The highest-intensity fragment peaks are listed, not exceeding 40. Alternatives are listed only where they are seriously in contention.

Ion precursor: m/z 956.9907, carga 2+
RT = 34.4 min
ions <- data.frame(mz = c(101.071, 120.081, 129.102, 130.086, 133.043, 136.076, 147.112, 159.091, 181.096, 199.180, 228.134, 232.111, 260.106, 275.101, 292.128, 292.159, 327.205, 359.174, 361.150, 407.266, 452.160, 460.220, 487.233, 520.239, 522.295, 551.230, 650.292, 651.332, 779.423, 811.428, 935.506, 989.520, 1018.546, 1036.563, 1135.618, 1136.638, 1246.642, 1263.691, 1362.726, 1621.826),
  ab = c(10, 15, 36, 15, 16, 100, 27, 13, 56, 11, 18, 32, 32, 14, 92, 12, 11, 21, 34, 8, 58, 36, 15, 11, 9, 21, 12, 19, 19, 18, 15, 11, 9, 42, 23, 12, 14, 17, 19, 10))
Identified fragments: 101.071 (imm Q); 120.081 (imm F); 129.102 (y1-H2O); 130.086 (y1-NH3); 133.043 (imm C(cam)); 136.076 (imm Y); 147.112 (y1); 228.134 (int VQ); 232.111 (int C[Carbamidomethyl]V-CO); 260.106 (int C[Carbamidomethyl]V); 275.101 (b2-NH3); 292.128 (b2); 359.174 (int C[Carbamidomethyl]VV); 407.266 (y3); 452.160 (b3); 487.233 (int QC[Carbamidomethyl]VV); 520.239 (int KEDF); 522.295 (y4); 551.230 (b4); 650.292 (b5); 651.332 (y5); 779.423 (y6); 811.428 (y14++); 935.506 (y8); 1018.546 (y9-H2O); 1036.563 (y9); 1135.618 (y10); 1263.691 (y11)
Suggested sequence: YQC[Carbamidomethyl]VVQVTGVKEDFIK, 99%
Modified residues: carbamidomethylation on C3 | Chemical formula: C86H137N21O26S | Intensity explained: 75%

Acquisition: Organism(s): Salmo salar. Experimental condition: material: blood serum. Proteins were proteolysed with trypsin. Instrument: Q Exactive (fragmentation by HCD).